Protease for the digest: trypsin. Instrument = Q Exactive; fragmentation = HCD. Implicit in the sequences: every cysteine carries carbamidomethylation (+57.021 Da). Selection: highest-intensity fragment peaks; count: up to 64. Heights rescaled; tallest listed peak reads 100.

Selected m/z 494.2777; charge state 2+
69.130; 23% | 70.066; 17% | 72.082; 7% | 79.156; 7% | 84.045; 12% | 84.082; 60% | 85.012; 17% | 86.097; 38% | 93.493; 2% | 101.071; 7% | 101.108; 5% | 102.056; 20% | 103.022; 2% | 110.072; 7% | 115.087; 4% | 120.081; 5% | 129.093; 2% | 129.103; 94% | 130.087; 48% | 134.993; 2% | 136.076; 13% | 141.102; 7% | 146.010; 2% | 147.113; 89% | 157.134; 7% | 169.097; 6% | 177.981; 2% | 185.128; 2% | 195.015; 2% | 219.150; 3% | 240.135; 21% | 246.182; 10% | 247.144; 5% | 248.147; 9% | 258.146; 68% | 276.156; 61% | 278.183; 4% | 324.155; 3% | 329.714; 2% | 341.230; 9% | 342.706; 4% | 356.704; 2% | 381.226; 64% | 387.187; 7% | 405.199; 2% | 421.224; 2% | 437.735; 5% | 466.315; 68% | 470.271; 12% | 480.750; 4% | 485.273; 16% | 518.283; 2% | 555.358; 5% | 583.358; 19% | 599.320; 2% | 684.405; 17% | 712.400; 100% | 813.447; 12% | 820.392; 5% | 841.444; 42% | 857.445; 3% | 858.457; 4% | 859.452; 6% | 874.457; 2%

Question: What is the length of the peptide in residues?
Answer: Peptide length = 8 residues.

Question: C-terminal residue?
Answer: Lysine [K].

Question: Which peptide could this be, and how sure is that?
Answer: LARELEEK
Confidence in the match: 99%

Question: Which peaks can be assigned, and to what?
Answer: {"E-H2O immonium": 84.045, "K-NH3 immonium": 84.082, "L/I immonium": 86.097, "K immonium": 101.108, "E immonium": 102.056, "y1-H2O": 129.103, "y1-NH3": 130.087, "y1": 147.113, "a2": 157.134, "b2": 185.128, "y2-H2O": 258.146, "y2": 276.156, "b3": 341.230, "b6++": 356.704, "y3-H2O": 387.187, "y3": 405.199, "b7++": 421.224, "y7++": 437.735, "b4": 470.271, "parent-H2O++": 485.273, "y4": 518.283, "b5": 583.358, "a6": 684.405, "b6": 712.400, "a7": 813.447, "b7": 841.444, "y7-NH3": 857.445, "y7": 874.457}

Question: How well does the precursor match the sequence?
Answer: Taking 494.2771 as the calculated m/z, the error equals +1.2 ppm.